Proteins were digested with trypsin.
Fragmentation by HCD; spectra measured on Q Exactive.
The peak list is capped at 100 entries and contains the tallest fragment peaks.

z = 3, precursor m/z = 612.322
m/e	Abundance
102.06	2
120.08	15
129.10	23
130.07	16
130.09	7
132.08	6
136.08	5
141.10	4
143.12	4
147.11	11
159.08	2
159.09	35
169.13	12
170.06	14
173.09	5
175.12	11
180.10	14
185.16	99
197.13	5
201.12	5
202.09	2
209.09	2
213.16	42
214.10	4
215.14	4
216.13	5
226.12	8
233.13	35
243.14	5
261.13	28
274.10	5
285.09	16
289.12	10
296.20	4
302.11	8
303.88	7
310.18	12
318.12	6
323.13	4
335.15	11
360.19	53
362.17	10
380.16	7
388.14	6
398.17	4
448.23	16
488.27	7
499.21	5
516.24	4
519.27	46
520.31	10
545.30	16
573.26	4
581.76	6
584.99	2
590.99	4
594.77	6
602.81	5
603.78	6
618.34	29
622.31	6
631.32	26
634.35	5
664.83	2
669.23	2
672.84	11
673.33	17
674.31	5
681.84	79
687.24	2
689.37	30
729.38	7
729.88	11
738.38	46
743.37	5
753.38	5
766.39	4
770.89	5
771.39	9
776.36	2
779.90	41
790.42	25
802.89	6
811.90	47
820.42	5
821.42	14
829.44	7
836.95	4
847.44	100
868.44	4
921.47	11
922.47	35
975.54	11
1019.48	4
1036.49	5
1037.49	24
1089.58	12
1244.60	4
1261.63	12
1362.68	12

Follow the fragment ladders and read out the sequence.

Precursor m/z = 612.322, charge = 3+, neutral mass = 1833.944 Da.

Here is the y series, read from the C-terminus and starting from water plus a proton (19.018):
y1 175.12: +156.10 = R
y2 335.15: +160.03 = C(+57.02)
y3 448.23: +113.08 = L/I
y4 519.27: +71.04 = A
y5 618.34: +99.07 = V
y6 689.37: +71.03 = A
y7 790.42: +101.05 = T
y8 847.44: +57.02 = G
y9 975.54: +128.10 = K
y10 1089.58: +114.04 = N
y12 1261.63: +172.05 = perhaps D + G (order unknown)
y13 1362.68: +101.05 = T
Spacing between the final y ion and MH+: 472.27 = an unresolved gap

b ladder as read from the N-terminus, with a proton (1.007) as the base:
b2 213.16: +212.15 = perhaps L/I + V (order unknown)
b3 360.19: +147.03 = M(+15.99)

Joining the ladders at b 360.19 and y 1362.68: 113.09 = L/I

Partial sequence: <212.15>M[Oxidation]LT<172.05>NKGTAVALC[Carbamidomethyl]R. Any L could be I.

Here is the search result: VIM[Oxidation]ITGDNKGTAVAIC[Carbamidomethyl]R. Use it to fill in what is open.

- VI: calculated 212.152, observed 212.15
- GD: calculated 172.048, observed 172.05
The whole peptide comes to 1833.944 Da, against 1833.944 measured.

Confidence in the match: 99%
Ion assignments: 159.08 internal-TG, 173.09 internal-TA, 175.12 y1, 185.16 a2, 197.13 internal-IT-H2O, 213.16 b2, 215.14 internal-IT, 233.13 internal-IM[Oxidation]-CO, 243.14 internal-NK, 261.13 internal-IM[Oxidation], 274.10 internal-TGD, 296.20 b3-CH4SO, 318.12 y2-NH3, 335.15 y2, 360.19 b3, 362.17 internal-M[Oxidation]IT, 388.14 internal-TGDN, 448.23 y3, 488.27 y9(2+), 519.27 y4, 545.30 y10(2+), 590.99 prec-CH4SO(3+), 602.81 y11(2+), 618.34 y5, 622.31 y12-H2O(2+), 631.32 y12(2+), 672.84 y13-H2O(2+), 673.33 y13-NH3(2+), 681.84 y13(2+), 689.37 y6, 729.38 y14-H2O(2+), 729.88 y14-NH3(2+), 738.38 y14(2+), 779.90 y15-CH4SO(2+), 790.42 y7, 802.89 y15-H2O(2+), 811.90 y15(2+), 829.44 y8-H2O, 847.44 y8, 868.44 y16(2+), 975.54 y9, 1089.58 y10, 1244.60 y12-NH3, 1261.63 y12, 1362.68 y13